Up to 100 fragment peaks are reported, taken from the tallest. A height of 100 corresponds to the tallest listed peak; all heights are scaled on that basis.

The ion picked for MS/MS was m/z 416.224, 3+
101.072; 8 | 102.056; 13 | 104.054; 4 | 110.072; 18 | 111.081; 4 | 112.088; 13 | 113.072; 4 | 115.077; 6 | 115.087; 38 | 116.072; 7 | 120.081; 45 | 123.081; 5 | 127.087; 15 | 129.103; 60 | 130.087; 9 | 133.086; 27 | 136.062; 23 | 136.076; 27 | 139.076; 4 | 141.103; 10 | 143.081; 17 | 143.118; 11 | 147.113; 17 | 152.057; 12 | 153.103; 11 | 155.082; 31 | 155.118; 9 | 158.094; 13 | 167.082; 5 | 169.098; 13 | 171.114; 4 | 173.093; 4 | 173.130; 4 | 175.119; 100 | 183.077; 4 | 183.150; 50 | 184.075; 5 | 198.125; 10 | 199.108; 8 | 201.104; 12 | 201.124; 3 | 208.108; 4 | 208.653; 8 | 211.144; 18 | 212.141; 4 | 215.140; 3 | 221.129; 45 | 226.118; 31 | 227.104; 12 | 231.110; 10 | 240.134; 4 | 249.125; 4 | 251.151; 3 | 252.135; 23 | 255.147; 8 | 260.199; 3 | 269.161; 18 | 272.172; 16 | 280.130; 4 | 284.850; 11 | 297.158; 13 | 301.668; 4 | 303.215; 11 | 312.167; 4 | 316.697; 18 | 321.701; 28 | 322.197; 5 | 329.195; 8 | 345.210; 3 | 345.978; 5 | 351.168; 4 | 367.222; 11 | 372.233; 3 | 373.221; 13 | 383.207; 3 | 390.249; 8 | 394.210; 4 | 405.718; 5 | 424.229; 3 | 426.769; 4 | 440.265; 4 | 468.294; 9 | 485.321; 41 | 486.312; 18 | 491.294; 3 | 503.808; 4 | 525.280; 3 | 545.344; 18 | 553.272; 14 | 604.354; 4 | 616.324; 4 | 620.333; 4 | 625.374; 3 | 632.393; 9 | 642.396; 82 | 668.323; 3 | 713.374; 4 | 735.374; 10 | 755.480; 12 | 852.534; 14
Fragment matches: y1 +R at 175.119, y2 +K at 303.215, y3^2+ +L at 208.653, y4 +E at 545.344, y5 +P at 642.396, y5^2+ at 321.701, y6 +L at 755.480, y7 +P at 852.534, y7^2+ at 426.769, b2 +AA at 143.081, y1-NH3 at 158.094, y5-NH3 at 625.374, y9-H3PO4^2+ at 503.808, b3-H3PO4 at 226.118, b4-H3PO4 at 297.158, b5-H3PO4 at 394.210, b7-H3PO4 at 604.354, a2 at 115.087, imm. E at 102.056, imm. R-NH3 at 112.088
Possible sequences:
- AAT(ph)APLPELKR (prob. 0.99)
Mods: phosphorylation on T3
Elemental formula: C52H92N15O18P
Intensity explained: 32%
Bonds covered: 8 of 10
Organism: Neurospora crassa
Residues the ladder does not order: T3-A4

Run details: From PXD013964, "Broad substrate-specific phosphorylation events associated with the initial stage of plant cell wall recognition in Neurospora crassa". The material is from Neurospora crassa. Sample conditions: strain: FGSC 2489; genotype: wild type; medium: Vogel's salts, pre-grown on 2% sucrose; treatment: D-galacturonic acid + L-rhamnose; dose: 1 mM each; time: 2 minute; extract: IMAC phosphopeptide enrichment. Proteins were proteolysed with trypsin. Measurements were performed with Q Exactive as the instrument.